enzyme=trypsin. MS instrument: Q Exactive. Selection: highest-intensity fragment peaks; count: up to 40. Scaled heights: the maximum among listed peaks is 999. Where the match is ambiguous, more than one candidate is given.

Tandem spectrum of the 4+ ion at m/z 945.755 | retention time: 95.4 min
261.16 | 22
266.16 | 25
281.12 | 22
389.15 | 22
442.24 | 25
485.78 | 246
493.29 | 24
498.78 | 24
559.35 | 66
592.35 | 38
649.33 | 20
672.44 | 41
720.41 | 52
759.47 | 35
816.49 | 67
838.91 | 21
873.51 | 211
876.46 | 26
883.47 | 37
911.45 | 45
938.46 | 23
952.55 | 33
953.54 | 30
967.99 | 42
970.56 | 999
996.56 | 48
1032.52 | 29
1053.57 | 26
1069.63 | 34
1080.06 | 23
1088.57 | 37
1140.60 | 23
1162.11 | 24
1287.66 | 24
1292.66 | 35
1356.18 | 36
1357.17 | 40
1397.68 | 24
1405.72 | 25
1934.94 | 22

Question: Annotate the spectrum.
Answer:
y5+	559.35
y6+ +L	672.44
y7+ +S	759.47
y8+ +G	816.49
y9+ +G	873.51
y10+ +P	970.56
y10++	485.78
y11+ +V	1069.63
b2+ +HK	266.16
b4+ +NI	493.29
b5+ +V	592.35
b6+ +Q	720.41
b7+ +Y	883.47
b7++	442.24
b8+ +L	996.56
b8++	498.78
b9+ +G	1053.57
b10+ +S	1140.60
b11+ +F	1287.66
b16++	911.45
b17+ +I	1934.94
b17++	967.99
b19++ +KI	1088.57
b20++ +F	1162.11
b23++ +MEQ	1356.18
b24++ +V	1405.72
y10-H2O+	952.55
y10-NH3+	953.54
b19-NH3++	1080.06
int(FI)	261.16
int(MEQ)	389.15

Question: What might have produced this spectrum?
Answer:
1. HKNIVQYLGSFSENGFIKIFMEQVPGGSLSALLR: very high, 99%

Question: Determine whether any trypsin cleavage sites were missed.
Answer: Yes, 2: after K2 and K18.